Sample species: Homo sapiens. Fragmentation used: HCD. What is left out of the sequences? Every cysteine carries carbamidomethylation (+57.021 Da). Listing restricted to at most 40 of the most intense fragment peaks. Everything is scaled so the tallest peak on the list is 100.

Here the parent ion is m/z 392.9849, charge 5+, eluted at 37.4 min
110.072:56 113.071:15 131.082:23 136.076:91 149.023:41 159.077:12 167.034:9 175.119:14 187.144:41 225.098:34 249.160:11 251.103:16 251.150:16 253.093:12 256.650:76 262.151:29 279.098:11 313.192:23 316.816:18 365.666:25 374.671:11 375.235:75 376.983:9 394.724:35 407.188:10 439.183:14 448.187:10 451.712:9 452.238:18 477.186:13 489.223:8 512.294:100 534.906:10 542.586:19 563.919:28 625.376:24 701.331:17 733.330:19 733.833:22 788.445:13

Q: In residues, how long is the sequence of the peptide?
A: It contains 16 residues.

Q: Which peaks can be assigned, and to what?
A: {"y1": 175.119, "y2": 262.151, "y3": 375.235, "y4": 512.294, "y4(2+)": 256.650, "y5": 625.376, "y5(2+)": 313.192, "y6": 788.445, "y6(2+)": 394.724, "y7(2+)": 452.238, "y11(2+)": 733.330, "y11(3+)": 489.223, "y12(3+)": 534.906, "y13(3+)": 563.919, "b2": 159.077, "b7(2+)": 374.671, "b8(2+)": 448.187, "y11-CH4SO(2+)": 701.331, "b7-H2O(2+)": 365.666, "b8-H2O(2+)": 439.183, "a2": 131.082, "internal-SH": 225.098, "internal-YD-CO": 251.103, "internal-LH": 251.150, "internal-HD": 253.093, "internal-YD": 279.098, "internal-SHHD": 477.186, "imm(H)": 110.072, "imm(Y)": 136.076, "y11(2+) isotope": 733.833}

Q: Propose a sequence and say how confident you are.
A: GTISHHDM[Oxidation]YDYLHLSR (0.99)

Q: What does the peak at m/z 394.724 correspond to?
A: m/z 394.724 corresponds to y6(2+), i.e. the last 6 residues (YLHLSR), charge 2+.

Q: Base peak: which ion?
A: m/z 512.294 is identified as y4, representing the last 4 residues (HLSR), charge 1+.

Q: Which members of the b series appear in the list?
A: b2, b7 and b8.